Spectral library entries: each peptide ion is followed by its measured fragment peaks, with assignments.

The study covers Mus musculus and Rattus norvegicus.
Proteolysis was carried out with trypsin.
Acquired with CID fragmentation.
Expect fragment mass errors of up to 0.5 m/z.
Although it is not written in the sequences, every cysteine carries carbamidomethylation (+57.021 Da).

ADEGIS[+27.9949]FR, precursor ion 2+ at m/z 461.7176
140.99 7
159.04 3 a2
173.08 5
175.10 4 y1
186.98 22 b2
201.09 4
245.20 2
249.15 3
254.16 3
282.14 5
288.13 2 a3
303.26 2
316.14 13 b3
322.17 10 y2
336.72 3
351.26 4
353.27 4
355.12 19 b4-H2O
359.64 7
368.70 11 y6 2+
373.21 6 b4
384.22 3
391.24 4
395.22 3
397.16 5
404.32 10
405.24 2
409.33 3
410.96 3
415.25 3
416.41 3
417.22 3
419.24 7 y3-H2O
422.24 7
423.20 7
425.27 3
426.22 9 y7 2+
429.23 4
430.08 3
431.22 13
437.25 100 y3
468.22 10 b5-H2O
486.29 17 b5
490.35 3
494.40 3
498.33 2
509.86 2
518.10 4
534.43 3
548.08 2
550.34 23 y4
571.59 2
576.49 2
585.56 5
586.57 2
591.53 23
592.38 5
607.39 62 y5
641.09 3
645.43 4
718.45 5 y6-H2O
722.43 10
736.42 35 y6
851.51 3 y7
Confidence: 90%